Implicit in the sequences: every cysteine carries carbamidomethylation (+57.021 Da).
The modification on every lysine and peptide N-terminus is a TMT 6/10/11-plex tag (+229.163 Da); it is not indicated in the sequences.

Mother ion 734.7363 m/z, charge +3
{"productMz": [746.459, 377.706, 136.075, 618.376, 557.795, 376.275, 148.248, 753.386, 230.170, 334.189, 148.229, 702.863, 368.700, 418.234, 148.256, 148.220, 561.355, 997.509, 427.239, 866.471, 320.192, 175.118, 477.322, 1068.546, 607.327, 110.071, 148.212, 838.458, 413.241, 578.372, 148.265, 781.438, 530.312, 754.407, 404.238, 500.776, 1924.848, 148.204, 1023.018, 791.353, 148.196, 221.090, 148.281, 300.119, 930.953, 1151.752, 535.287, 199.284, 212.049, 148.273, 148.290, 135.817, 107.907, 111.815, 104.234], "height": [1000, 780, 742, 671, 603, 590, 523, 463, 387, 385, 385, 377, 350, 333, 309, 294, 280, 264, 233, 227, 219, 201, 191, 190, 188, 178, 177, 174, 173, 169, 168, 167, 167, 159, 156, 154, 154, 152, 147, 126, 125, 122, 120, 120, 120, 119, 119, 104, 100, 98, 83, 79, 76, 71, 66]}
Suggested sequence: VNSHSVFNVNEPATTK 0.99
PTMs: only the fixed ones
Molecular formula: C91[13C]8H158N24[15N]2O30
Error: +1.1 ppm
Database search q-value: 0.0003
Organism: Felis catus
Stretches of unproven order: V1-S3, N10-E11, P12-A13
Ion assignments:
mz,ion
376.275,y1+ +K
477.322,y2+ +T
578.372,y3+ +T
746.459,y5+ +PA
530.312,b3+ +VNS
334.189,b4++ +H
754.407,b5+ +S
377.706,b5++
427.239,b6++ +V
500.776,b7++ +F
557.795,b8++ +N
607.327,b9++ +V
368.700,b5-H2O++
418.234,b6-H2O++
110.071,imm. H
230.170,whole tag

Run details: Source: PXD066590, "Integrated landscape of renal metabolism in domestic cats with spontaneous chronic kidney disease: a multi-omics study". The biological material was derived from Felis catus. Peptides were produced with trypsin as the protease. The data come from Orbitrap Fusion Lumos.